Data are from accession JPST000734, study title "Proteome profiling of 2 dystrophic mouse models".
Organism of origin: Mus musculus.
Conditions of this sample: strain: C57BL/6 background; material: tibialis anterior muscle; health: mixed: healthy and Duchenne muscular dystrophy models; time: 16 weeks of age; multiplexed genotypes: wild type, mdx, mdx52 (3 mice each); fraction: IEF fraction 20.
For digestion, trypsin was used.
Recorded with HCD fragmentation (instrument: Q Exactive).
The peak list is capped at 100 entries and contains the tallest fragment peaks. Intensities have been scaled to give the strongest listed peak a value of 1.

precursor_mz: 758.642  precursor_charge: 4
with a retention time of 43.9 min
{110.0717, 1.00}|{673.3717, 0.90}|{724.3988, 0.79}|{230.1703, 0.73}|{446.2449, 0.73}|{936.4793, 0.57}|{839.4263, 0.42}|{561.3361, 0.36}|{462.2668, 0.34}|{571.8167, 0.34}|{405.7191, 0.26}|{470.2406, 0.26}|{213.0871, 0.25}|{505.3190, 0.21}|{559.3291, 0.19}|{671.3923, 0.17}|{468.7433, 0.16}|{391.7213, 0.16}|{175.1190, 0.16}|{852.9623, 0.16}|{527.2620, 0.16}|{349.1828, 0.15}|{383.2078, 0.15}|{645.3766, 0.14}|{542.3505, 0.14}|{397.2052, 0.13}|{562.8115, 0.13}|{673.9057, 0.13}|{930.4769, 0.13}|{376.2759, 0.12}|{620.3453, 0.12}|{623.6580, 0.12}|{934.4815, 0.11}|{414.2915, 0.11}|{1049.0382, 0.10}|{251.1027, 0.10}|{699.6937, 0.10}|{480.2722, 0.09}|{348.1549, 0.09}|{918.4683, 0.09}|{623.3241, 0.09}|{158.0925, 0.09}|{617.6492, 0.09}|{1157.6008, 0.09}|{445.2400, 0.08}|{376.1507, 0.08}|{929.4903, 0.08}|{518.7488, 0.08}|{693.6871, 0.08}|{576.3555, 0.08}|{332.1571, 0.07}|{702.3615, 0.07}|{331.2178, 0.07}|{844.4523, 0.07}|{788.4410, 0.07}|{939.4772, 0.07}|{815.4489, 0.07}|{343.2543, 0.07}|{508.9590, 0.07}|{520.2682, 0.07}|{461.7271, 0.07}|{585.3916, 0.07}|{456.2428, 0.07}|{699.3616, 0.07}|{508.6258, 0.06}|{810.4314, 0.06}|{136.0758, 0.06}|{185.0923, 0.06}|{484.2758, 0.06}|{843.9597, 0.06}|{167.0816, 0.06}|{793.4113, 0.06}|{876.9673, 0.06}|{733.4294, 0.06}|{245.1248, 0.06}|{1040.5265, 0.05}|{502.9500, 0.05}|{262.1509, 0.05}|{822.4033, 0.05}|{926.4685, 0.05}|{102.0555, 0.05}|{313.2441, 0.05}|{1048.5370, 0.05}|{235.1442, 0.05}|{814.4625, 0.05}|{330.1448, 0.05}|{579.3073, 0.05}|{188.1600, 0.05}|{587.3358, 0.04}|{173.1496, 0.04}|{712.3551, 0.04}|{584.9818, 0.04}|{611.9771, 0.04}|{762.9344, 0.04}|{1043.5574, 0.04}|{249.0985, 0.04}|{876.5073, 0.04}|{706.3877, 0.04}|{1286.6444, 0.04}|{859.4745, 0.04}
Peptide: (+229.16)-TDLNHENLK(+229.16)GGDDLDPN(+0.98)YVLSSR (strong, 90%)
PTMs: a TMT 6/10/11-plex tag on the N-terminus, a TMT 6/10/11-plex tag on K9 and deamidation on N17 | Share of listed intensity explained: 70% | Cleavages seen: 18 of 22 | Order not fixed by the main ion series: L8-K9, G10-D12, L14-D15
Peaks accounted for: {"y_1": 175.12, "y_2": 262.15, "y_3": 349.18, "y_4": 462.27, "y_5": 561.34, "y_6": 724.40, "y_7": 839.43, "y_8": 936.48, "y_8++": 468.74, "b_1": 331.22, "b_2": 446.24, "b_3": 559.33, "b_4": 673.37, "b_5": 810.43, "b_5++": 405.72, "b_6": 939.48, "b_6++": 470.24, "b_7++": 527.26, "b_9+++": 508.63, "b_12++": 876.97, "b_12+++": 584.98, "b_13++": 934.48, "b_13+++": 623.32, "b_15++": 1048.54, "b_15+++": 699.36, "y_1-NH3": 158.09, "y_2-NH3": 245.12, "y_3-NH3": 332.16, "y_4-NH3": 445.24, "y_6-H2O": 706.39, "y_7-NH3": 822.40, "y_8-H2O": 918.47, "b_5-NH3": 793.41, "b_5-NH3++": 397.21, "b_6-NH3++": 461.73, "b_7-NH3++": 518.75, "a_4": 645.38, "int. DP-CO": 185.09, "int. DP": 213.09, "int. PN(+0.98)Y": 376.15, "int. NLK(+229.16)": 585.39, "int. K(+229.16)GGD": 587.34, "immonium E": 102.06, "immonium H": 110.07, "immonium Y": 136.08, "intact tag": 230.17, "b_9+++ M+1": 508.96, "b_13+++ M+1": 623.66, "b_15+++ M+1": 699.69, "b_15++ M+1": 1049.04}